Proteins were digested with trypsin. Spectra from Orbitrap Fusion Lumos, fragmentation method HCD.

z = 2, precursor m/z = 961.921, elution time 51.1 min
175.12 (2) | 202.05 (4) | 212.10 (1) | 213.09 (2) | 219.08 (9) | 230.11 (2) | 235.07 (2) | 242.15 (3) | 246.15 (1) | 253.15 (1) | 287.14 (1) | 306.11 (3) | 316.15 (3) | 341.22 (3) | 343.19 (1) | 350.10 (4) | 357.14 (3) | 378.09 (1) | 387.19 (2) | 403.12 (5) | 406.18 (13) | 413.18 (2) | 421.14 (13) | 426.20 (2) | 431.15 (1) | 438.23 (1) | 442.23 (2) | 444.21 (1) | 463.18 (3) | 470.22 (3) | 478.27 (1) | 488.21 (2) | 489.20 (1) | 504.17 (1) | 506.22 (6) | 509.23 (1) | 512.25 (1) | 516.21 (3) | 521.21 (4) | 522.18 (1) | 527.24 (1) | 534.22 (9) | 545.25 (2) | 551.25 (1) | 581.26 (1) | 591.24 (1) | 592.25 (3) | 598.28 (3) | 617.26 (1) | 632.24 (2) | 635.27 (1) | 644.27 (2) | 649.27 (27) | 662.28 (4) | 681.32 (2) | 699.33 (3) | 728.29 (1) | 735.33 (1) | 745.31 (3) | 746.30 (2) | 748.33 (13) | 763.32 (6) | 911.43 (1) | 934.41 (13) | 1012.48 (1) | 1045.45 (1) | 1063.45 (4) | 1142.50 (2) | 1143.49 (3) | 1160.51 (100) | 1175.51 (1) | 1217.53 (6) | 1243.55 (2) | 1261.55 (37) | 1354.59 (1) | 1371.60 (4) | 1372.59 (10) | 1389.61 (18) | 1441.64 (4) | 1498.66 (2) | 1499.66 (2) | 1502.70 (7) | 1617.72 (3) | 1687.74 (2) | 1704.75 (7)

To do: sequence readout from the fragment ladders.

Precursor m/z = 961.921, charge = 2+, neutral mass = 1921.827 Da.

For the y series, read from the C-terminus and start from water plus a proton (19.018):
y1 175.12: +156.10 = R
y2 246.15: +71.03 = A
y3 406.18: +160.03 = C(+57.02)
y4 521.21: +115.03 = D
y5 592.25: +71.04 = A
y6 649.27: +57.02 = G
y7 748.33: +99.06 = V
y8 934.41: +186.08 = W
y9 1063.45: +129.04 = E
y10 1160.51: +97.06 = P
y11 1261.55: +101.04 = T
y12 1389.61: +128.06 = Q
y13 1502.70: +113.09 = L/I
y14 1617.72: +115.02 = D
y15 1704.75: +87.03 = S
Between the last y ion and the whole peptide (MH+): 218.08 = a gap (could be A + M(+15.99), or M + S, in either order)

In the b series, reading runs from the N-terminus and begins at a proton (1.007):
b2 219.08: +218.07 = a gap (could be A + M(+15.99), or M + S, in either order)
b3 306.11: +87.03 = S
b4 421.14: +115.03 = D
b5 534.22: +113.08 = L/I
b6 662.28: +128.06 = Q
b7 763.32: +101.04 = T

From these steps alone: [218.07 Da]SDLQTPEWVGADC[Carbamidomethyl]AR. L stands for leucine or isoleucine, which have the same mass.

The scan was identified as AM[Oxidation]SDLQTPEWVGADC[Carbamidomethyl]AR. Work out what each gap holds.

218.07: AM[Oxidation], 218.073 by calculation
Total: 1921.830 Da calculated, 1921.827 Da from the precursor.

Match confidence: 99%
Assignments:
ion	m/z
y1	175.12
QT-H2O internal	212.10
b2	219.08
QT internal	230.11
M[Oxidation]S internal	235.07
LQ internal	242.15
y2	246.15
b3	306.11
SDL internal	316.15
LQT internal	343.19
M[Oxidation]SD internal	350.10
b4-CH4SO	357.14
b4-H2O	403.12
y3	406.18
PEW internal	413.18
b4	421.14
SDLQ internal	444.21
M[Oxidation]SDL internal	463.18
b5-CH4SO	470.22
a5	506.22
PEWV internal	512.25
b5-H2O	516.21
y4	521.21
b5	534.22
y5	592.25
b6-CH4SO	598.28
y6-NH3	632.24
b6-H2O	644.27
y6	649.27
b6	662.28
b7-CH4SO	699.33
a7	735.33
b7-H2O	745.31
b7-NH3	746.30
y7	748.33
b7	763.32
y8	934.41
y9-H2O	1045.45
y9	1063.45
y10-H2O	1142.50
y10-NH3	1143.49
y10	1160.51
y11-H2O	1243.55
y11	1261.55
y12-H2O	1371.60
y12-NH3	1372.59
y12	1389.61
y13	1502.70
y14	1617.72
y15	1704.75